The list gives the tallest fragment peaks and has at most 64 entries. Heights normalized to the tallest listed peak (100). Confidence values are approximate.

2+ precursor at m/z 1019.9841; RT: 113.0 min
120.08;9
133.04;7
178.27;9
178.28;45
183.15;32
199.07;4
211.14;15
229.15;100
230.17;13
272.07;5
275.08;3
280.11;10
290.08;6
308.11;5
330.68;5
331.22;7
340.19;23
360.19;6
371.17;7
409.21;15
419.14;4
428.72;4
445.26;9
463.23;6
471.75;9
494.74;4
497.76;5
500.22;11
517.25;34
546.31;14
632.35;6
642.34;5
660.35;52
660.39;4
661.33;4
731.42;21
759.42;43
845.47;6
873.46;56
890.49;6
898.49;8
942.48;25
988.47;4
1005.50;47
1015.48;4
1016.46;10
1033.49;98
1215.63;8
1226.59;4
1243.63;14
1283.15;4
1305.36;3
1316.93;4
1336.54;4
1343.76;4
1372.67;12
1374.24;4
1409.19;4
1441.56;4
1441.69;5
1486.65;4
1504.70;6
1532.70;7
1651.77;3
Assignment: [TMT6plex]-TNTNVNC[Carbamidomethyl]PIEC[Carbamidomethyl]FMPL (very strong)
Mods: a TMT 6/10/11-plex tag on the N-terminus, carbamidomethylation on C7 and carbamidomethylation on C11
Theoretical neutral mass: 2037.9525 Da
Error: +0.6 ppm
Share of listed intensity explained: 70%
Bonds covered: 12 of 14
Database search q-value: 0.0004
Cleavage: one end was not made by the enzyme
Order not fixed by the main ion series: P8-I9, P14-L15
Labelled peaks: {"120.08": "Imm-F", "133.04": "Imm-C(cam)", "211.14": "y2-H2O", "229.15": "y2", "230.17": "whole tag", "272.07": "internal-EC[Carbamidomethyl]-H2O", "275.08": "internal-NC[Carbamidomethyl]", "280.11": "internal-C[Carbamidomethyl]F-CO", "290.08": "internal-EC[Carbamidomethyl]", "308.11": "internal-C[Carbamidomethyl]F", "331.22": "b1", "340.19": "internal-PIE", "360.19": "y3", "371.17": "internal-C[Carbamidomethyl]PI", "445.26": "b2", "500.22": "internal-C[Carbamidomethyl]PIE", "546.31": "b3", "632.35": "a4", "642.34": "b4-H2O", "660.35": "b4", "731.42": "a5", "759.42": "b5", "845.47": "a6", "873.46": "b6", "1005.50": "a7", "1015.48": "b7-H2O", "1016.46": "b7-NH3", "1033.49": "b7", "1215.63": "a9", "1226.59": "b9-NH3", "1243.63": "b9", "1372.67": "b10", "1504.70": "a11", "1532.70": "b11"}

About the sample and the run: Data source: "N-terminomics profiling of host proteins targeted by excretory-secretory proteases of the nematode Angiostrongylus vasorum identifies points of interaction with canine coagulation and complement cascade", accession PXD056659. The study covers Canis lupus familiaris and Angiostrongylus vasorum. The enzyme used for digestion was trypsin. Data were collected with HCD fragmentation on Orbitrap Fusion Lumos.